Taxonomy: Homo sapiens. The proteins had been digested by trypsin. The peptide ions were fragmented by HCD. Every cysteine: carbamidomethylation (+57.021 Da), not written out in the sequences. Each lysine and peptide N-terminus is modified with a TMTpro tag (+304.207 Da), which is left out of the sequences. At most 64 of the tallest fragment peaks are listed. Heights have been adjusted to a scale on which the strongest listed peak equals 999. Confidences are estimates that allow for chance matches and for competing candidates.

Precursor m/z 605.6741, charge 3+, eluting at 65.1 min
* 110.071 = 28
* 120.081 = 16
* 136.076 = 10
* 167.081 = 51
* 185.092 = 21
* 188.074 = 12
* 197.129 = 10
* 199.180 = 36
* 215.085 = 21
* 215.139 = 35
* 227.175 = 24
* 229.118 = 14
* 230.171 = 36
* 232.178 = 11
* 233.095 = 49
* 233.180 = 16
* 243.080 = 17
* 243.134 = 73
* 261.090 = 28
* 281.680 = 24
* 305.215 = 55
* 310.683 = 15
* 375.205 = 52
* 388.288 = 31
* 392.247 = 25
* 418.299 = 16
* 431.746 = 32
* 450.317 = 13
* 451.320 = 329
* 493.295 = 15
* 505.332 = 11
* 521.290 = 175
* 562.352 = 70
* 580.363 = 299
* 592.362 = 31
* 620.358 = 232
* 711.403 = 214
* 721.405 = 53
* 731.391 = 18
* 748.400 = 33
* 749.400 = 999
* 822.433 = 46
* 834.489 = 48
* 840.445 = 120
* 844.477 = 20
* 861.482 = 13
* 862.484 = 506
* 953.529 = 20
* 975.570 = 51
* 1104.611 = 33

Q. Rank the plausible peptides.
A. SEVELLEMEK (99%)

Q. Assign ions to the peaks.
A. {"199.18": "internal-LL-CO", "215.14": "internal-EL-CO", "227.18": "internal-LL", "229.12": "internal-EV", "233.10": "internal-EM-CO", "243.08": "internal-EM-H2O", "243.13": "internal-EL", "261.09": "internal-EM", "281.68": "y2-H2O++", "305.22": "cleaved tag", "392.25": "b1", "451.32": "y1", "493.30": "a2", "521.29": "b2", "562.35": "y2-H2O", "580.36": "y2", "592.36": "a3", "620.36": "b3", "711.40": "y3", "721.41": "a4", "731.39": "b4-H2O", "749.40": "b4", "822.43": "y4-H2O", "834.49": "a5", "840.45": "y4", "844.48": "b5-H2O", "862.48": "b5", "953.53": "y5", "975.57": "b6", "1104.61": "b7"}

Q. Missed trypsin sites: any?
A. None.

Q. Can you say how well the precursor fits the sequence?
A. Since the calculated m/z is 605.6737, the error works out to +0.7 ppm.

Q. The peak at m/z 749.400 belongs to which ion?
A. The ion b4 accounts for m/z 749.400: the first 4 residues (SEVE), charge 1+.